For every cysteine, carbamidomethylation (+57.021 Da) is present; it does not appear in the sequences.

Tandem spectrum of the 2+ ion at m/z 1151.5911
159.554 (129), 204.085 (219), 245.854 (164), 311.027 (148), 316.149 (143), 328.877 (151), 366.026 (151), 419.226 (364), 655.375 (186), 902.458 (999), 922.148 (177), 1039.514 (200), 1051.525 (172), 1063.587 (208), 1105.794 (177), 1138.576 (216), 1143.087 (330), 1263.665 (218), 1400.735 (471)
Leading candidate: TVDLGLTGNHGVVHPSLADSANK
How sure: highly likely
Modifications: none; Chemical formula: C98H160N30O34; Monoisotopic mass: 2301.1713 Da; Explained intensity: 65%; From protein: Complex I assembly factor ACAD9, mitochondrial (ACAD9, Q9H845); Position in protein: 478-500; Organism: Homo sapiens; Measured neutral mass: 2301.168 Da; Residues the ladder does not order: T1-V2, L4-V12, P15-D19, S20-K23
Fragment assignments: 316.149 (b3+); 419.226 (y4+); 902.458 (y9+); 1039.514 (y10+); 1051.525 (y21++); 1138.576 (y11+); 1143.087 (p-NH3++); 1263.665 (b13+); 1400.735 (b14+)

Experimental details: Biological source: Homo sapiens. Proteins were subjected to digestion with trypsin. Acquisition instrument: Orbitrap Fusion Lumos.